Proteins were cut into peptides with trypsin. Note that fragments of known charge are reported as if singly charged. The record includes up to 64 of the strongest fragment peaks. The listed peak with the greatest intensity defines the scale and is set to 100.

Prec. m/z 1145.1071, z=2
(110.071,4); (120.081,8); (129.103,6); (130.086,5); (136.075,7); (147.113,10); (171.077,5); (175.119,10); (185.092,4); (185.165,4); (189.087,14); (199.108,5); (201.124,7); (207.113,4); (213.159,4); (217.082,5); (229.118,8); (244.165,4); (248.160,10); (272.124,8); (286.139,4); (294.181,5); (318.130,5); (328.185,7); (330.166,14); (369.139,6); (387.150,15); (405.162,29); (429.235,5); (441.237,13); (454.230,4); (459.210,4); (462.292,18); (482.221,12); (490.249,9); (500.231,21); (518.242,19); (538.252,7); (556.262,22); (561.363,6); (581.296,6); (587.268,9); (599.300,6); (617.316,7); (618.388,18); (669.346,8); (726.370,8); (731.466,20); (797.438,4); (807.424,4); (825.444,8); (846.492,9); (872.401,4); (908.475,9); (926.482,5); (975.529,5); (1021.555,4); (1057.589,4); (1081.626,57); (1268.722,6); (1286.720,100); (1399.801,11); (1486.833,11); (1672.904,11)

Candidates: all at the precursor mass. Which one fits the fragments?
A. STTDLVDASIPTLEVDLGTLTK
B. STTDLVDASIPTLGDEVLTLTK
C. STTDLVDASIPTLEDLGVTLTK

STTDLVDASIPTLEDLGVTLTK, labeled C. Matching the b and y ions to the spectrum gives 13 for A, 12 for B and 16 for C.

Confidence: 99%
Interpreted peaks:
- 147.11: y(1)
- 248.16: y(2)
- 462.29: y(4)
- 561.36: y(5)
- 618.39: y(6)
- 731.47: y(7)
- 846.49: y(8)
- 975.53: y(9)
- 1286.72: y(12)
- 1399.80: y(13)
- 1486.83: y(14)
- 1672.90: y(16)
- 189.09: b(2)
- 405.16: b(4)
- 518.24: b(5)
- 617.32: b(6)
- 129.10: y(1)-H2O
- 130.09: y(1)-NH3
- 1268.72: y(12)-H2O
- 171.08: b(2)-H2O
- 272.12: b(3)-H2O
- 387.15: b(4)-H2O
- 500.23: b(5)-H2O
- 599.30: b(6)-H2O
- 872.40: b(9)-H2O
- 490.25: a(5)
- 185.17: int. LV-CO
- 199.11: int. PT
- 201.12: int. SI
- 213.16: int. LV
- 217.08: int. TD
- 229.12: int. DL
- 286.14: int. VDA
- 318.13: int. TTD
- 328.19: int. DLV
- 330.17: int. TDL
- 429.24: int. TDLV
- 441.24: int. PTLE
- 459.21: int. TLED
- 556.26: int. PTLED
- 669.35: int. PTLEDL